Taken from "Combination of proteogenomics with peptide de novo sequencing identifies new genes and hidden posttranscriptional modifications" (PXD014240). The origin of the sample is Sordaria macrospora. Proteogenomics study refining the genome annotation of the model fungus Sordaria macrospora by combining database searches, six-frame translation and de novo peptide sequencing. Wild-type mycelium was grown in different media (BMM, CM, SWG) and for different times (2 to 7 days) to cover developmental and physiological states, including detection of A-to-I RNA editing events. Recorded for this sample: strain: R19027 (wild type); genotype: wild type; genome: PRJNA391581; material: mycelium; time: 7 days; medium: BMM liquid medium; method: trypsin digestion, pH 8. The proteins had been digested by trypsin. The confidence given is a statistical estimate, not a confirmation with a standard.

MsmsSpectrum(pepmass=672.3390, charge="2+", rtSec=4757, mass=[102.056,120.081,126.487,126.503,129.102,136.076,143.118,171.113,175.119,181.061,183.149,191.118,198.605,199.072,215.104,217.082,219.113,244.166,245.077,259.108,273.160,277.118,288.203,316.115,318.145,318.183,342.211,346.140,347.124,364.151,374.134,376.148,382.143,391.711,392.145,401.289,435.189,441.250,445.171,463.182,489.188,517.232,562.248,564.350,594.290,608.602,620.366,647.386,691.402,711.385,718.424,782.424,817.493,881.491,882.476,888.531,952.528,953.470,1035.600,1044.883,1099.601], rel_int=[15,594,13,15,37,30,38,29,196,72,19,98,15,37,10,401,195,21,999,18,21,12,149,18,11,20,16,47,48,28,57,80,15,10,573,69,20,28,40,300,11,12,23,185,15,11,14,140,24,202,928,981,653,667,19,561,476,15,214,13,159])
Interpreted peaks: 175.119: y_1; 288.203: y_2; 401.289: y_3; 564.350: y_4; 711.385: y_5; 782.424: y_6; 391.711: y_6²⁺; 881.491: y_7; 441.250: y_7²⁺; 952.528: y_8; 1099.601: y_9; 245.077: b_2; 392.145: b_3; 463.182: b_4; 562.248: b_5; 647.386: y_5-CH4SO; 718.424: y_6-CH4SO; 817.493: y_7-CH4SO; 888.531: y_8-CH4SO; 1035.600: y_9-CH4SO; 374.134: b_3-H2O; 445.171: b_4-H2O; 217.082: a_2; 364.151: a_3; 435.189: a_4; 143.118: internal-AV-CO; 171.113: internal-AV; 191.118: internal-FA-CO; 219.113: internal-FA; 259.108: internal-EF-H2O; 277.118: internal-EF; 318.145: internal-VAM(ox); 318.183: internal-FAV; 382.143: internal-AM(ox)Y; 102.056: E immonium; 120.081: F immonium; 136.076: Y immonium
Peptide call: DEFAVAM(ox)YLIR, 99%
Chemical formula: C61H94N14O18S
Calculated monoisotopic mass: 1342.6591 Da
Error: +3.2 ppm
Bonds covered: 9 of 10
Taxon: Sordaria macrospora
Measured neutral mass: 1342.663 Da